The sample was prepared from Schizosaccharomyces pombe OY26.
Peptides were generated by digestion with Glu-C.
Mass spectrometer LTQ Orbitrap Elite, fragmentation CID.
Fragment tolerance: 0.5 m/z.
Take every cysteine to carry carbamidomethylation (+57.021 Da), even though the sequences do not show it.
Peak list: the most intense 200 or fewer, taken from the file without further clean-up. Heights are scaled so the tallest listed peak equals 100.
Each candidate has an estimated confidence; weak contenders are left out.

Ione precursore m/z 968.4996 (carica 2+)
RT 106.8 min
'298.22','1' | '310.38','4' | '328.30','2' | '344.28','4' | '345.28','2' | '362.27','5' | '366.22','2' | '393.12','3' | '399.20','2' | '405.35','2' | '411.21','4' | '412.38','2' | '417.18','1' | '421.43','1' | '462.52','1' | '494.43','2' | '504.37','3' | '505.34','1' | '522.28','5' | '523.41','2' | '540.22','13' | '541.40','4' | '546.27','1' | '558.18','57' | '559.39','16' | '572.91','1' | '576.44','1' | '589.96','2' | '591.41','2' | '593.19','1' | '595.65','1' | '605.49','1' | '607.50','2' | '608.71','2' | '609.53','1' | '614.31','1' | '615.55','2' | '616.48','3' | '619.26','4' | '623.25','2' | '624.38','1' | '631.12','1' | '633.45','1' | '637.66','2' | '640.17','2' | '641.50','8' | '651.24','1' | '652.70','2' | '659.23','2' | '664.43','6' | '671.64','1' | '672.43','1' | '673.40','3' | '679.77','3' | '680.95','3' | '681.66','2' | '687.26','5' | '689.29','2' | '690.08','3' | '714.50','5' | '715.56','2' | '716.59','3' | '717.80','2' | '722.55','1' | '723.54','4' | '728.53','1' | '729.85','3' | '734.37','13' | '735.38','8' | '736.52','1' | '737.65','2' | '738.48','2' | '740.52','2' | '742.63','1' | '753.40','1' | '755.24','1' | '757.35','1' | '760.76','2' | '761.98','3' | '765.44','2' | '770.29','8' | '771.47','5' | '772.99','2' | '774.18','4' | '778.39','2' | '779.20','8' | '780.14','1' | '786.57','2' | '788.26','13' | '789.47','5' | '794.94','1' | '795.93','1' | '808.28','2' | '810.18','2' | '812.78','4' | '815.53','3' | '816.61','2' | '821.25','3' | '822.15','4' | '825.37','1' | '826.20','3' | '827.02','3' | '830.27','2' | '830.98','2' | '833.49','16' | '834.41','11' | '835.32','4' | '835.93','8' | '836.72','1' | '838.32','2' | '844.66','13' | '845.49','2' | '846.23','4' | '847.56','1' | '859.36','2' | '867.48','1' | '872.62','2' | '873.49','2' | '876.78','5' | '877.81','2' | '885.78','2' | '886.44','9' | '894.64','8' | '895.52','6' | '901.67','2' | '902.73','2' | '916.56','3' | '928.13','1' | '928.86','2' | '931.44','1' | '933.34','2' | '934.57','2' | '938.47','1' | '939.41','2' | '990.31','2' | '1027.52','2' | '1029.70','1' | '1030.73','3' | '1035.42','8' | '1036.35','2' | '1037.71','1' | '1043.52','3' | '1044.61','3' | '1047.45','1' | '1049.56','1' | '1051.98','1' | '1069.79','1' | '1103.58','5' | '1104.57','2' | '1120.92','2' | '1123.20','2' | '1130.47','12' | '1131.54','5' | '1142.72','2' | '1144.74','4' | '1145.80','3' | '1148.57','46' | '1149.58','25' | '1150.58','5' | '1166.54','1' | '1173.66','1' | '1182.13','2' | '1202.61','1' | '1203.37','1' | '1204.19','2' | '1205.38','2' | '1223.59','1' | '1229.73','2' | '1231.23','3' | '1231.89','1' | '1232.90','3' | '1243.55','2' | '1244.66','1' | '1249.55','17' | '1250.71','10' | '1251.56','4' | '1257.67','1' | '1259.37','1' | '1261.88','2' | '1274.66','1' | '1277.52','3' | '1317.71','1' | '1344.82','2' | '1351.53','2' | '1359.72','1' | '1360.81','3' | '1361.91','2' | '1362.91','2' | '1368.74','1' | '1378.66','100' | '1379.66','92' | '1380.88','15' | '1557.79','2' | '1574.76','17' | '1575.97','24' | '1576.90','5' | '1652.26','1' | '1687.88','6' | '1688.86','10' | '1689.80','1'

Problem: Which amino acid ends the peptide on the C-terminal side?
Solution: Glutamate, written E.

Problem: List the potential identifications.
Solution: TFRTLDVDSITEPVLTE
Estimated confidence: near certain, 98%
Alternatives: none

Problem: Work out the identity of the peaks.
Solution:
362.27: y3
558.18: y5
687.26: y6
788.26: y7
1103.58: y10
619.26: b5
734.37: b6
833.49: b7
1035.42: b9
1148.57: b10
1249.55: b11
1378.66: b12
1574.76: b14
540.22: y5-H2O
770.29: y7-H2O
1130.47: b10-H2O
844.66: y15++ or b15++
541.40: y5-H2O M+1
735.38: b6 M+1
771.47: y7-H2O M+1
834.41: b7 M+1
1036.35: b9 M+1
1104.57: y10 M+1
1149.58: b10 M+1
1250.71: b11 M+1
1379.66: b12 M+1

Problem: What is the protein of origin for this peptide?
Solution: Actin-related protein 2/3 complex subunit 5 (arc5, Q10316), residues 2 to 18.

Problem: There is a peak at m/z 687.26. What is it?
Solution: At m/z 687.26: y6, corresponding to the last 6 residues (EPVLTE), charge 1+.

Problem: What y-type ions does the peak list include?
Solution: y3, y5, y6, y7 and y10.